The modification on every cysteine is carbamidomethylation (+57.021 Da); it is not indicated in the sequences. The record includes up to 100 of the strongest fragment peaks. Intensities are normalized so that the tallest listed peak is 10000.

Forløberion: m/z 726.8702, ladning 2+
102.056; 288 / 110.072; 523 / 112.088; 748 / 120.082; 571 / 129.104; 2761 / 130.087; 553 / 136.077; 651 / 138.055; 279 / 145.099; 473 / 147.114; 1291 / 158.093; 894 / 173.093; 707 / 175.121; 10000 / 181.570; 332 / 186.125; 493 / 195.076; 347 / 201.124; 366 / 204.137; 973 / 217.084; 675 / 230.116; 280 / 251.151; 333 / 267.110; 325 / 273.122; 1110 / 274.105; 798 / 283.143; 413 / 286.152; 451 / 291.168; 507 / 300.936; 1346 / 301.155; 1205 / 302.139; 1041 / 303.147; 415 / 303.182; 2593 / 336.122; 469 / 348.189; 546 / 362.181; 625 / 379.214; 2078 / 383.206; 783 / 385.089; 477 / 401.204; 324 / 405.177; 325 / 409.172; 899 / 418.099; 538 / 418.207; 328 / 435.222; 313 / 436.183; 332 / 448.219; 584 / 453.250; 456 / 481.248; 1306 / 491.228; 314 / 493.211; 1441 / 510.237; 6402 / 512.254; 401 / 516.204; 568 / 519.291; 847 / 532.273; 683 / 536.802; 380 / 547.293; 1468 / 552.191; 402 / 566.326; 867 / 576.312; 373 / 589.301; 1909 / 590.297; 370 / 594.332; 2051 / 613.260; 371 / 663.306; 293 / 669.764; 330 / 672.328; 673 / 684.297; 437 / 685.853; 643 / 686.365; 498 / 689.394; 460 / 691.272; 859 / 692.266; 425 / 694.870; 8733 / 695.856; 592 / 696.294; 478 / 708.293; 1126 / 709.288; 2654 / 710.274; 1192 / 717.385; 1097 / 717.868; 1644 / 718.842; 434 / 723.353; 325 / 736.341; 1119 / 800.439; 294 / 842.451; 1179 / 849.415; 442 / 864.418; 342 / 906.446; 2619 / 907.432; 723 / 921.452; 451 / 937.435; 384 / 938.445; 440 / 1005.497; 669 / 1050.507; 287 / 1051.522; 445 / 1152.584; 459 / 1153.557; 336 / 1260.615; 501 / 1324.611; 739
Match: KGDFVGIM(ox)GPSGSGK [99%]
PTMs: oxidation on M8
Chemical formula: C62H101N17O21S
Calculated mass: 1451.7079 Da
Backbone bonds with an ion: 14 of 14
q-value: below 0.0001
Measured neutral mass: 1451.726 Da
Fragment assignments: 147.114 y1, 204.137 y2, 291.168 y3, 348.189 y4, 435.222 y5, 532.273 y6, 589.301 y7, 736.341 y8, 849.415 y9, 906.446 y10, 1005.497 y11, 1152.584 y12, 1324.611 y14, 186.125 b2, 301.155 b3, 448.219 b4, 547.293 b5, 717.385 b7, 864.418 b8, 921.452 b9, 129.104 y1-H2O, 130.087 y1-NH3, 286.152 y7-H2O²⁺, 283.143 b3-H2O, 800.439 b8-CH4SO, 694.870 prec-CH4SO²⁺, 717.868 prec-H2O²⁺, 120.082 Imm-F

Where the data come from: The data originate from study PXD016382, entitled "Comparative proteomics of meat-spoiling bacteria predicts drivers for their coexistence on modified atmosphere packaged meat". Experimental condition: material: bacterial cells; medium: meat simulation medium; time: exponential growth phase. Protease: trypsin. Tandem mass spectra were obtained on Q Exactive HF-X by means of HCD fragmentation.